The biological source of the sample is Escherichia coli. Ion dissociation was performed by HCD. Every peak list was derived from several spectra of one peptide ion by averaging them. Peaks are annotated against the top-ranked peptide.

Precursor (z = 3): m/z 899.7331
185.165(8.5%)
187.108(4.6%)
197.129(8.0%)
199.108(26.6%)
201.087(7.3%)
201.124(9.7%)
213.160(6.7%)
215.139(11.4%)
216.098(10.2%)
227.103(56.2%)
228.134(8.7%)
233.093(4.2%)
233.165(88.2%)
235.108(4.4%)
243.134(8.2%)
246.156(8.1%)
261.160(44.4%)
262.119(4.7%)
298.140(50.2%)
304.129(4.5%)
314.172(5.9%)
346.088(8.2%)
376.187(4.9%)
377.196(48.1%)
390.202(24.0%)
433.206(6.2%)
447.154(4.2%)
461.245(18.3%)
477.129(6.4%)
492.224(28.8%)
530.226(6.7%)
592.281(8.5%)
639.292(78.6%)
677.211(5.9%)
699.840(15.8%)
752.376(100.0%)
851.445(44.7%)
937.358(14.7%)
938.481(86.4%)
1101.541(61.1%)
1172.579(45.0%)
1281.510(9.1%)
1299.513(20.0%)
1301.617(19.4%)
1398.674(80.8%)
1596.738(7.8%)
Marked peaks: 246.156 y2+ +AR | 377.196 y3+ +M | 492.224 y4+ +D | 639.292 y5+ +F | 752.376 y6+ +L | 851.445 y7+ +V | 938.481 y8+ +S | 1101.541 y9+ +Y | 1172.579 y10+ +A | 1301.617 y11+ +E | 1398.674 y12+ +P | 699.840 y12++ | 261.160 b2+ +FI | 390.202 b3+ +E | 592.281 b5+ +AM | 937.358 b8+ +DDD | 1299.513 b11+ +FNT | 1596.738 y14-NH3+ | 1281.510 b11-H2O+ | 233.165 a2+ | 185.165 int VL-CO | 187.108 int SV | 199.108 int TP | 201.087 int EA | 213.160 int VL | 215.139 int IE-CO | 216.098 int NT | 227.103 int PE | 235.108 int AY | 243.134 int IE | 262.119 int FN | 298.140 int PEA | 314.172 int IEA | 346.088 int DDD | 376.187 int LFD | 447.154 int EAMD | 477.129 int MDDD
Proposed sequence: FIEAMDDDFNTPEAYSVLFDMAR, 0.80; alternatively FIEAMN(deam)DDFNTPEAYSVLFDMAR, 0.10